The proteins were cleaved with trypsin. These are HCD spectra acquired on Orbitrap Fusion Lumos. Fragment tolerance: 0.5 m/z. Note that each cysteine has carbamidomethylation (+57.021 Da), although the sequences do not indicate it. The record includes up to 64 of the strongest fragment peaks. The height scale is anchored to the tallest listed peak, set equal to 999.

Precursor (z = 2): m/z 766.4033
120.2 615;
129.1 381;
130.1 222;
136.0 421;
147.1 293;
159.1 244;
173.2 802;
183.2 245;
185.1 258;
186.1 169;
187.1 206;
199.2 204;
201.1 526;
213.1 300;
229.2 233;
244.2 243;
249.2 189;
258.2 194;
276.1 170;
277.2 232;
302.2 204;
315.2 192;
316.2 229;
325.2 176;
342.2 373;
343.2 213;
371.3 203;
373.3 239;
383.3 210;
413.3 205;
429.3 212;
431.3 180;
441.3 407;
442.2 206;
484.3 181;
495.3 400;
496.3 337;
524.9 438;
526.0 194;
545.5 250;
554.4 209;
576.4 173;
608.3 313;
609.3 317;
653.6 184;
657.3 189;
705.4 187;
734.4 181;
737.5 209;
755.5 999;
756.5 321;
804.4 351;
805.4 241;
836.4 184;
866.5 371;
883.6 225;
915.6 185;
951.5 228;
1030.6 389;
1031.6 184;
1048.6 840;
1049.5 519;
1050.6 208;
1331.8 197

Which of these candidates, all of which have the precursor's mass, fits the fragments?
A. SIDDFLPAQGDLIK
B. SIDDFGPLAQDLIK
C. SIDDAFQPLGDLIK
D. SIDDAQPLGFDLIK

SIDDAFQPLGDLIK (C).

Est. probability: 99%
Assigned peaks: {"120.2": "imm F", "129.1": "y1-H2O+", "147.1": "y1+", "173.2": "a2+", "183.2": "b2-H2O+", "201.1": "b2+", "316.2": "b3+", "373.3": "y3+", "413.3": "b4-H2O+", "431.3": "b4+", "484.3": "b5-H2O+", "545.5": "y5+", "609.3": "y11++", "737.5": "y7-H2O+", "755.5": "y7+", "756.5": "y7+ 13C", "866.5": "y8-NH3+", "883.6": "y8+", "1030.6": "y9+", "1031.6": "y9+ 13C", "1331.8": "y12+"}